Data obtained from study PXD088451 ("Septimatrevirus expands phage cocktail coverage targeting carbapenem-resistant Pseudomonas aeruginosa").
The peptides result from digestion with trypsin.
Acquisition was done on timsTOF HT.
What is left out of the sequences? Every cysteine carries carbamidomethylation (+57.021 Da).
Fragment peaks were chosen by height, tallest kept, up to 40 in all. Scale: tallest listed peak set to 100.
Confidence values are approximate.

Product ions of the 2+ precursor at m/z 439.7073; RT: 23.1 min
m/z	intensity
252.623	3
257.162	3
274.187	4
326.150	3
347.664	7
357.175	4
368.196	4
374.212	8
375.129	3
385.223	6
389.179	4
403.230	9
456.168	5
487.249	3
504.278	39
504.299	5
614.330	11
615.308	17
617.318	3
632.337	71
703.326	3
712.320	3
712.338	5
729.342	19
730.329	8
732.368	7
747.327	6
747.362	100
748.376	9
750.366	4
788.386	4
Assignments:
ion	m/z
y2	274.187
y3	403.230
y4	504.278
y5	632.337
y6	747.362
b3	375.129
y2-NH3	257.162
y3-H2O	385.223
y4-NH3	487.249
y5-H2O	614.330
y5-NH3	615.308
Possible sequences:
* MDQTEVR: very high
Modifications: none
Theoretical neutral mass: 877.3964 Da
Precursor mass error: +4.2 ppm
Bond coverage: 5 of 6